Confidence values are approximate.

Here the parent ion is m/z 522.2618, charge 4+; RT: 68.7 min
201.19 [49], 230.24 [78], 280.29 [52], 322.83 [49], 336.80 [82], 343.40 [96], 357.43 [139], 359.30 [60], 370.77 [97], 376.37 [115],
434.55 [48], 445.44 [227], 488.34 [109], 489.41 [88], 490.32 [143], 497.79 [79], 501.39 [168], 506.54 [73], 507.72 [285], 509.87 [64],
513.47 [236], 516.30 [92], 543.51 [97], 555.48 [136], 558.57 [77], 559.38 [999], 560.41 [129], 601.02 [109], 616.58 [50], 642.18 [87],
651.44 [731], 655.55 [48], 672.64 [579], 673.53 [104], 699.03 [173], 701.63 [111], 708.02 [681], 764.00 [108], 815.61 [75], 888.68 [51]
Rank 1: (tmt)-SQNIITDSSSLNAEAIR and a calcium ion in place of two protons (+37.947 Da), position not fixed by the fragments
Chance of being right: 90%
Protein: Spectrin beta chain, non-erythrocytic 1 (Sptbn1, Q62261) | Species: Mus musculus | Neutral mass: 2085.018 Da
Fragment ions:
* 359.30 = y(3)
* 445.44 = b(2)
* 488.34 = y(4)
* 559.38 = y(5) or b(3)
* 601.02 = y(11)++
* 672.64 = b(4)
* 708.02 = y(13)++

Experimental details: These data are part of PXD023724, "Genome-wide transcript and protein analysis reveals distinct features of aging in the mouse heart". The biological source of the sample is Mus musculus. Sample conditions: strain: Diversity Outbred; material: heart; mixed in run: 10 mice of ages 6, 12 and 18 months, both sexes. Enzyme used for proteolysis: trypsin. MS/MS on Orbitrap Fusion, fragmentation by CID. Fragment tolerance: 0.5 m/z.